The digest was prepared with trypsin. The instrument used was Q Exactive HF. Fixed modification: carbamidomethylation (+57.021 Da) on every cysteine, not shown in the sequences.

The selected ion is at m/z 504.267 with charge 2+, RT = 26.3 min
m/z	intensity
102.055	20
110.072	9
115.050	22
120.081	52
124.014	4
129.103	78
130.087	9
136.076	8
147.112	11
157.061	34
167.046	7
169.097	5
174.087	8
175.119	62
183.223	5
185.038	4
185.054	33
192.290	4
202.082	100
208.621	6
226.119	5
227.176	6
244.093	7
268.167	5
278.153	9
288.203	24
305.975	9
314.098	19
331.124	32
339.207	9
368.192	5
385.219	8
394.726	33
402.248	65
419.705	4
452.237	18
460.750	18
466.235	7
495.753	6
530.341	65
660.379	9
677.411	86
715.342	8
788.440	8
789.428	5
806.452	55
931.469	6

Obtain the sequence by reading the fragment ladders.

The precursor at m/z 504.267, charge 2+, has a neutral mass of 1006.519 Da.

Stepping through the y ions from the C-terminus, beginning from water plus a proton (19.018):
y1 175.119: +156.101 = R
y2 288.203: +113.084 = L/I
y3 402.248: +114.045 = N
y4 530.341: +128.093 = K
y5 677.411: +147.070 = F
y6 806.452: +129.041 = E
The whole peptide (MH+) lies 201.07 above the last y ion, matching a gap consistent with N + S

b series, read from the N-terminus, starting from a proton (1.007):
b2 202.082: +201.075 = a gap consistent with N + S
b3 331.124: +129.042 = E

Result: [201.075]EFKNLR, incomplete where a mass is shown. Read L as L or I.

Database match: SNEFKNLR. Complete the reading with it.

Gap 201.075 -> SN (201.075)
Calculated mass 1006.520 Da; observed 1006.519 Da.

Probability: 99%
Ions assigned: immonium E (102.055); immonium F (120.081); a2 (174.087); y1 (175.119); b2-NH3 (185.054); b2 (202.082); int NE (244.093); y2 (288.203); b3-NH3 (314.098); b3 (331.124); y5 2+ (339.207); y3-NH3 (385.219); y6-H2O 2+ (394.726); y3 (402.248); y7-NH3 2+ (452.237); y7 2+ (460.750); parent-NH3 2+ (495.753); y4 (530.341); y5-NH3 (660.379); y5 (677.411); y6-H2O (788.440); y6-NH3 (789.428); y6 (806.452)